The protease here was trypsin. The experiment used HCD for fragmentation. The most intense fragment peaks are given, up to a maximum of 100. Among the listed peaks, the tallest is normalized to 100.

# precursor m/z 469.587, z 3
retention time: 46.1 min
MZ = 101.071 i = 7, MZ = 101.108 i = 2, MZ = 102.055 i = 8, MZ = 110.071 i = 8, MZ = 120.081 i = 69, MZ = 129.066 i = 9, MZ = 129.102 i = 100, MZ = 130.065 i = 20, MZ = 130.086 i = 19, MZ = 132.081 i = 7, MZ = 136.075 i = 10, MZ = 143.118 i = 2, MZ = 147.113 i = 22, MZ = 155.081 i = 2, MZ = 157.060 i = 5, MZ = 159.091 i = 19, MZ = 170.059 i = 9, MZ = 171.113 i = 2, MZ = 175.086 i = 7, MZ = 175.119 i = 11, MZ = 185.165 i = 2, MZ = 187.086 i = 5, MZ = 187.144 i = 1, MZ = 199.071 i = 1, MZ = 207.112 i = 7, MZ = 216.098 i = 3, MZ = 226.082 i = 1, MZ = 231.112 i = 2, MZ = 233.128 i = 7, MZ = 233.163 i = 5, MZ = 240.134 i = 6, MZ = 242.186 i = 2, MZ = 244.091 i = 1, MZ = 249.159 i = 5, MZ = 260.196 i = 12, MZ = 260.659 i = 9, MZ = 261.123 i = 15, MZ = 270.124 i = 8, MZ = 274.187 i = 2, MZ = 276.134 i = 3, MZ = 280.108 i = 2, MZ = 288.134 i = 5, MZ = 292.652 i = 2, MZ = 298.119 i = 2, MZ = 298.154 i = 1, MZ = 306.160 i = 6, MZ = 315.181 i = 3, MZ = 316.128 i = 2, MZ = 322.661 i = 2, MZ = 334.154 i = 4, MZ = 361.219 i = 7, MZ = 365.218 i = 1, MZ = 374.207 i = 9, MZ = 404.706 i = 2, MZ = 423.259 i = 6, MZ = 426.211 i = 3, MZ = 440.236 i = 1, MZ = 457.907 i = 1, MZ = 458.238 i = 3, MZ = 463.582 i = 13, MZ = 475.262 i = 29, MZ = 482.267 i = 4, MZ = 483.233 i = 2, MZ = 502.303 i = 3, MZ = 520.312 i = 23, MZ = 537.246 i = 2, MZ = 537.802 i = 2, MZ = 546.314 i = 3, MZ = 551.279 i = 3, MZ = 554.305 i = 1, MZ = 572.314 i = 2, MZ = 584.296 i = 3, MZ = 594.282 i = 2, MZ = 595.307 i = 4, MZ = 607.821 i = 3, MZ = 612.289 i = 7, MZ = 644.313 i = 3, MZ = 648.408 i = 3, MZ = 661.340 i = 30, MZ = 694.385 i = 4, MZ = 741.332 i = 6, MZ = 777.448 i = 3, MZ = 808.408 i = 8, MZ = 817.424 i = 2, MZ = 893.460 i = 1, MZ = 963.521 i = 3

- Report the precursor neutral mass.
  In daltons, 1405.739, from (m/z − 1.00728) × 3.

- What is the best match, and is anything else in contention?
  {"EWKWEKPYLK": "99%"}

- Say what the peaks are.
  129.102 = y1-H2O; 520.312 = y4; 147.113 = y1; 159.091 = imm W; 130.086 = y1-NH3; 463.582 = precursor-H2O^3; 260.196 = y2; 136.075 = imm Y; 260.659 = y4^2; 374.207 = internal-PYL; 102.055 = a1; 612.289 = b4-H2O; 423.259 = y3; 741.332 = b5-H2O; 288.134 = a2; 482.267 = y7^2; 426.211 = b3-H2O; 963.521 = y7; 546.314 = y8^2; 648.408 = y5; 502.303 = y4-H2O; 777.448 = y6; 316.128 = b2; 572.314 = internal-KWEK; 242.186 = y2-H2O; 298.119 = b2-H2O; 537.802 = y8-NH3^2; 101.108 = imm K

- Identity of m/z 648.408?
  Assignment for m/z 648.408: y5, i.e. the last 5 residues (KPYLK), charge 1+.